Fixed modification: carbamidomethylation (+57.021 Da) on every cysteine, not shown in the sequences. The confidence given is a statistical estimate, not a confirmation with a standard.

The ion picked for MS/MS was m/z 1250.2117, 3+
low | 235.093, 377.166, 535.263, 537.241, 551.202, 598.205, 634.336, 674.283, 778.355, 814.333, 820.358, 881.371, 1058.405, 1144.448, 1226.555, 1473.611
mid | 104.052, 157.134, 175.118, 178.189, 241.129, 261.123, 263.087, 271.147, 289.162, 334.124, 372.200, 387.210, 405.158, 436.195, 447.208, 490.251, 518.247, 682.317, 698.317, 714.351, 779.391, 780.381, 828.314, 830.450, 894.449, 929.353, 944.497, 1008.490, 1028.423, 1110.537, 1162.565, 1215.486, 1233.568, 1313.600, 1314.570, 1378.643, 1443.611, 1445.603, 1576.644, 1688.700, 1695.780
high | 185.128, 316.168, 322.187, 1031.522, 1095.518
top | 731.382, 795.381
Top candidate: AIMMASQSLMCGHQDVMVAGGMESMSNVPYVM(ox)NR
ID confidence: 0.90
Competing matches: none
Modifications: oxidation on M32
Theoretical neutral mass: 3747.6138 Da
Precursor error: -0.1 ppm
Explained intensity: 69%
Bond coverage: 16 of 33
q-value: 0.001
Observed mass: 3747.613 Da
Fragment assignments: 175.12 -> y1+; 289.16 -> y2+; 436.20 -> y3+; 535.26 -> y4+; 698.32 -> y5+; 795.38 -> y6+; 894.45 -> y7+; 1008.49 -> y8+; 1095.52 -> y9+; 1226.56 -> y10+; 1313.60 -> y11+; 185.13 -> b2+; 316.17 -> b3+; 447.21 -> b4+; 518.25 -> b5+; 820.36 -> b8+; 372.20 -> y3-CH4SO+; 731.38 -> y6-CH4SO+; 778.36 -> y6-NH3+; 830.45 -> y7-CH4SO+; 944.50 -> y8-CH4SO+; 1031.52 -> y9-CH4SO+; 1162.57 -> y10-CH4SO+; 1378.64 -> y12-CH4SO+; 157.13 -> a2+; 490.25 -> a5+; 235.09 -> internal MM-CO; 261.12 -> internal PY; 263.09 -> internal MM; 334.12 -> internal MMA; 405.16 -> internal LMC; 104.05 -> imm M

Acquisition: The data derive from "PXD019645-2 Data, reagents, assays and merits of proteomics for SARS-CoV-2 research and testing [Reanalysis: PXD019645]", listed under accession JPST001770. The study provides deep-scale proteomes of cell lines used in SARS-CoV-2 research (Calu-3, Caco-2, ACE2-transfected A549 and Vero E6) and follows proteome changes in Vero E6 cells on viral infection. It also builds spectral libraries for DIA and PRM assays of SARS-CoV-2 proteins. Digestion enzyme: trypsin. Instrument: Orbitrap Fusion Lumos.